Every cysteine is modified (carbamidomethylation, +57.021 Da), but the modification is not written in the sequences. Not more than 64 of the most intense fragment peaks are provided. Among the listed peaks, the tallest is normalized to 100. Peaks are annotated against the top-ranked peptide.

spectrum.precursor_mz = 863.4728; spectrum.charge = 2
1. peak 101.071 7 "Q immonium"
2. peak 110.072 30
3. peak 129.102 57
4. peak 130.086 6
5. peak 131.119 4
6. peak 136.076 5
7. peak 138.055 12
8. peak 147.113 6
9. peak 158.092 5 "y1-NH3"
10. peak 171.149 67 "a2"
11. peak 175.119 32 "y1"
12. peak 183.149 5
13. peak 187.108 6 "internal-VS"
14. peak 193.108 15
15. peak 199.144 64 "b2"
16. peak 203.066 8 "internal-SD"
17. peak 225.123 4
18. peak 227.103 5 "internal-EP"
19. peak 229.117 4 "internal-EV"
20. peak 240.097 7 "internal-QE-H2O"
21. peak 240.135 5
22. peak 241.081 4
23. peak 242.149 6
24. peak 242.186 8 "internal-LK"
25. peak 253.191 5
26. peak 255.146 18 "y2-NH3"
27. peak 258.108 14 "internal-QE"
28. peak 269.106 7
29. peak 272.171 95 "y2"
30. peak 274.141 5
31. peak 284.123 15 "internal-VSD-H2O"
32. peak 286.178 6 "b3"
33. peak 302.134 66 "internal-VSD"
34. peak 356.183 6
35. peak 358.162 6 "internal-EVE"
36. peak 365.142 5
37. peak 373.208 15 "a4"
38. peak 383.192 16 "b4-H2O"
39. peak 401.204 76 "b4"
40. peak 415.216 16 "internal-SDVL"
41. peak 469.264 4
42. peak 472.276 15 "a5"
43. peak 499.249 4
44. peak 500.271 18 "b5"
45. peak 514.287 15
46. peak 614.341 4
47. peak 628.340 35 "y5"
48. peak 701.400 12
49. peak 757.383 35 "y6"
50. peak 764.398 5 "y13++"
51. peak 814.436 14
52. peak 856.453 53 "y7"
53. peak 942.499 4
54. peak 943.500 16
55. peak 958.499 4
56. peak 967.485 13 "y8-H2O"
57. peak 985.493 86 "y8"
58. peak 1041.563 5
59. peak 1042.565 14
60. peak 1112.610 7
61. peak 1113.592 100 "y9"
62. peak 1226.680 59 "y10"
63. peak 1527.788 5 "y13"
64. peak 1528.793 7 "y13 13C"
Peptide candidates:
#1 VVSDVLKEVEVQEPR (99%)
Elemental formula: C75H128N20O26
Bonds covered: 11 of 14
Measured neutral mass: 1724.931 Da
Order taken from the database: V11-E13

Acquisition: Origin (species): Homo sapiens. Sample conditions: material: fibroblast cells; treatment: interleukin 1-beta; extract: nuclear protein fraction; method: data-dependent LC-MS/MS, Q Exactive, label-free. The peptides come from proteins digested with trypsin. Fragmentation was carried out by HCD.